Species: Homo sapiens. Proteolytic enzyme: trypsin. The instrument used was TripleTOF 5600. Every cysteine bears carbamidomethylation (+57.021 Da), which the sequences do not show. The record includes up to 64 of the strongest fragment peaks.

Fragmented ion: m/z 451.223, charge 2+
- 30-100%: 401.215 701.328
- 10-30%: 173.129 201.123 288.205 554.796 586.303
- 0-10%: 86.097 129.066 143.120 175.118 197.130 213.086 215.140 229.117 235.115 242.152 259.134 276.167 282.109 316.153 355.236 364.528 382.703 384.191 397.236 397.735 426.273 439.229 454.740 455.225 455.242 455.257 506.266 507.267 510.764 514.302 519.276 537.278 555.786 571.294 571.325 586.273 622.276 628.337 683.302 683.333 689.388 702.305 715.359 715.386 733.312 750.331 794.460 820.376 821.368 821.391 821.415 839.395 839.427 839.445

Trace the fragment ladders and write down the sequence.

Precursor at m/z 451.223 and 2+, hence neutral mass 900.431 Da.

The y-ion series, read from the C-terminus, with a start of 19.018 (water plus a proton):
y1 175.118: +156.100 = R
y2 276.167: +101.049 = T
y3 439.229: +163.062 = Y
y4 586.303: +147.074 = F
y5 701.328: +115.025 = D
Difference between MH+ and the last y ion: 200.11 = a gap that fits L/I + S, or T + V (order open)

The b ions, taken from the N-terminus, build up from a proton (1.007):
b2 201.123: +200.116 = a gap that fits L/I + S, or T + V (order open)
b3 316.153: +115.030 = D

Result: (200.116 Da)DFYTR, incomplete where a mass is shown.

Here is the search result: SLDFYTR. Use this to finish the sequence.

- SL: calculated 200.116, observed 200.116
The whole peptide comes to 900.434 Da, against 900.431 measured.

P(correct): 99%
Fragment ions:
mz,ion
86.097,imm L/I
173.129,a2
175.118,y1
201.123,b2
229.117,internal-LD
276.167,y2
316.153,b3
439.229,y3
586.303,y4
683.302,y5-H2O
701.328,y5